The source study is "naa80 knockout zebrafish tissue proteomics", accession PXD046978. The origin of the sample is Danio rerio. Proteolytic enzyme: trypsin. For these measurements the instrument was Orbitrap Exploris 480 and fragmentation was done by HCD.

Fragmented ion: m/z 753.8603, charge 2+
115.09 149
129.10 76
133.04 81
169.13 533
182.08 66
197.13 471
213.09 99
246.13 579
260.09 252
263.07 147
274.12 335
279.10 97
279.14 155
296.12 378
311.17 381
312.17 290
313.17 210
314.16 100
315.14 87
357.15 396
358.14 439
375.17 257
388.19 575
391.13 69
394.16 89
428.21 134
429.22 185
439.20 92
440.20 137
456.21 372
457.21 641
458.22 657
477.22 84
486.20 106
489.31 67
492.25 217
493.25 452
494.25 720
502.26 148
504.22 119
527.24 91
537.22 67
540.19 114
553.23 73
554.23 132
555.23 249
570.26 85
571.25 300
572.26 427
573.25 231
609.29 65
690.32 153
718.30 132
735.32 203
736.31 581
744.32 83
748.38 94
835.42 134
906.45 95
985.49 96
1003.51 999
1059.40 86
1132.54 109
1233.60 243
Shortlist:
1) C[Carbamidomethyl]LTEPASGSDAASIK | firm
Molecular formula: C61H103N17O25S
Intensity explained: 27%
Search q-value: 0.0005
Protein: Very long-chain specific acyl-CoA dehydrogenase, mitochondrial (acadvl, A0AB32TU96)
Protein's organism: Danio rerio
Termini: one end was not made by the enzyme
Stretches of unproven order: C1-L2, G8-D10, A11-K15
Peak labels:
m/z 489.31: y5
m/z 748.38: y8
m/z 835.42: y9
m/z 906.45: y10
m/z 1003.51: y11
m/z 502.26: y11^2
m/z 1233.60: y13
m/z 274.12: b2
m/z 375.17: b3
m/z 504.22: b4
m/z 129.10: y1-H2O
m/z 985.49: y11-H2O
m/z 493.25: y11-H2O^2
m/z 486.20: b4-H2O
m/z 133.04: a1
m/z 246.13: a2
m/z 260.09: int GSD